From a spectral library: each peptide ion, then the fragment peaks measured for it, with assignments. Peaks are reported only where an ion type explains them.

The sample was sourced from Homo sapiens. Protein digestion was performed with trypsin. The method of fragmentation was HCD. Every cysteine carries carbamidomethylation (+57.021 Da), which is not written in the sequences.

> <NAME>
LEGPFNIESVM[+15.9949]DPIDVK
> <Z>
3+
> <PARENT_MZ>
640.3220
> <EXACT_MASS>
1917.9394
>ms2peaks
x=120.0811 y=28 "F immonium"
x=129.1023 y=36 "y(1)-H2O"
x=130.0862 y=21 "y(1)-NH3"
x=147.1130 y=28 "y(1)"
x=159.1131 y=13 "internal-SV-CO"
x=187.1087 y=6 "internal-SV"
x=215.1388 y=38 "a(2)"
x=243.1347 y=36 "b(2)"
x=246.1818 y=52 "y(2)"
x=263.0706 y=7 "internal-M[+15.9949]D"
x=326.1719 y=24 "internal-DPI"
x=361.2089 y=14 "y(3)"
x=544.2773 y=8 "b(5)"
x=571.3469 y=100 "y(5)"
x=658.3184 y=34 "b(6)"
x=686.3723 y=43 "y(6)"
x=771.4081 y=25 "b(7)"
x=833.4083 y=77 "y(7)"
x=969.4657 y=28 "b(9)-H2O"
x=1019.5110 y=31 "y(9)"
Estimated probability: 0.99

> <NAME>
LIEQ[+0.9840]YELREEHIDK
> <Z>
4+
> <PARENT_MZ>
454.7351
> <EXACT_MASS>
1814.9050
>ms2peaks
x=110.0719 y=4 "H immonium"
x=129.1026 y=7 "y(1)-H2O"
x=130.0866 y=9 "y(1)-NH3"
x=136.0760 y=34 "Y immonium"
x=147.1131 y=11 "y(1)"
x=199.1809 y=100 "a(2)"
x=215.1395 y=13 "internal-IE-CO"
x=227.1757 y=18 "b(2)"
x=231.0979 y=6 "internal-EQ[+0.9840]-CO"
x=241.0837 y=12 "internal-EQ[+0.9840]-H2O"
x=243.1342 y=8 "internal-IE"
x=244.1301 y=2 "y(2)-H2O"
x=251.1510 y=2 "internal-HI"
x=259.0929 y=5 "internal-EQ[+0.9840]"
x=262.1402 y=15 "y(2)"
x=265.1187 y=3 "internal-Q[+0.9840]Y-CO"
x=293.1134 y=10 "internal-Q[+0.9840]Y"
x=312.1608 y=3 "y(5)-H2O++"
x=375.2244 y=9 "y(3)"
x=399.2336 y=2 "internal-ELR"
x=463.7392 y=5 "y(7)++"
x=511.2787 y=2 "y(8)-H2O++"
x=511.7710 y=2 "y(8)-NH3++"
x=512.2858 y=7 "y(4)"
x=520.2808 y=15 "y(8)++"
x=528.2810 y=2 "internal-ELRE"
x=575.7988 y=3 "y(9)-H2O++"
x=584.8027 y=11 "y(9)++"
x=657.3227 y=2 "y(10)-H2O++"
x=666.3339 y=17 "y(10)++"
x=721.8501 y=2 "y(11)-H2O++"
x=730.8552 y=9 "y(11)++"
x=770.3746 y=2 "y(6)"
x=786.3702 y=2 "y(12)-H2O++"
x=795.3773 y=6 "y(12)++"
Estimated probability: 0.99